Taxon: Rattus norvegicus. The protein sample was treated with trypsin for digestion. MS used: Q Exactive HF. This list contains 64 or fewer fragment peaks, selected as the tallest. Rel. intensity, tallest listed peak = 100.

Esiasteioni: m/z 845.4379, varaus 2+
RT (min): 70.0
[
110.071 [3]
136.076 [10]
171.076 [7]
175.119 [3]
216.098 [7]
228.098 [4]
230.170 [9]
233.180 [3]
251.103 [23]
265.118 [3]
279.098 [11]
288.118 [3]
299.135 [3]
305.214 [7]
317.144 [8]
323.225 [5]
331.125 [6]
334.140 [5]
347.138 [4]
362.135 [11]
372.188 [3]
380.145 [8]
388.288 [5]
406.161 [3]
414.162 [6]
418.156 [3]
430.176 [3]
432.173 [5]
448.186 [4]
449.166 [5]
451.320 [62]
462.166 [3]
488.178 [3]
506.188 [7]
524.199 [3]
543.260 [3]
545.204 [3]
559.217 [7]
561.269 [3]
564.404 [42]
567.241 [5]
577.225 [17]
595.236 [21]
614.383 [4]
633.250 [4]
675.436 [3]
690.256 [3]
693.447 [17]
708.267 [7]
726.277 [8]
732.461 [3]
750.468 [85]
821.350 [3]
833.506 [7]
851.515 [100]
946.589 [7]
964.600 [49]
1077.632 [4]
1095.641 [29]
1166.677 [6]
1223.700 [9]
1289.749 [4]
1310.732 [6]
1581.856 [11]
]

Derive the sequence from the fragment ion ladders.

With a charge of 2+, the precursor at m/z 845.4379 amounts to 1688.861 Da as a neutral molecule.

From the C-terminus, the y series, with water plus one proton (19.018) as its origin:
y1 451.320: +432.302 = K(+304.21)
y2 564.404: +113.084 = L/I
y3 693.447: +129.043 = E
y4 750.468: +57.021 = G
y5 851.515: +101.047 = T
y6 964.600: +113.085 = L/I
y7 1095.641: +131.041 = M
y8 1166.677: +71.036 = A
y9 1223.700: +57.023 = G
y10 1310.732: +87.032 = S
Intact peptide (MH+) less the final y ion: 379.14 = an unresolved gap

b ions: N-terminus first, starting mass one proton (1.007):
b2 279.098: +278.091 = possibly D + Y, or F + M, or M + M(+15.99)
b3 380.145: +101.047 = T
b5 524.199: +144.054 = possibly G + S
b6 595.236: +71.037 = A
b7 726.277: +131.041 = M

These singly charged ions give only part of the sequence: {278.091}TSGAMLTGELK[TMTpro]. Any L could be I.

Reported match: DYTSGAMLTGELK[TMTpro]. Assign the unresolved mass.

DY accounts for the 278.091 gap (calc. 278.090).
Peptide mass: 1688.862 Da (calculated).

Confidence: high, 99%
Assigned peaks:
y1+ +K[TMTpro] 451.320
y2+ +L 564.404
y3+ +E 693.447
y4+ +G 750.468
y5+ +T 851.515
y6+ +L 964.600
y7+ +M 1095.641
y8+ +A 1166.677
y9+ +G 1223.700
y10+ +S 1310.732
b2+ +DY 279.098
b3+ +T 380.145
b5+ +SG 524.199
b6+ +A 595.236
b7+ +M 726.277
y3-H2O+ 675.436
y4-H2O+ 732.461
y5-H2O+ 833.506
y6-H2O+ 946.589
y7-H2O+ 1077.632
b3-H2O+ 362.135
b4-H2O+ 449.166
b5-H2O+ 506.188
b6-H2O+ 577.225
b7-H2O+ 708.267
b8-H2O+ 821.350
a2+ 251.103
a6+ 567.241
internal SGA 216.098
internal YT 265.118
internal TGE 288.118
internal TSGA 317.144
internal SGAM 347.138
imm Y 136.076
intact tag 305.214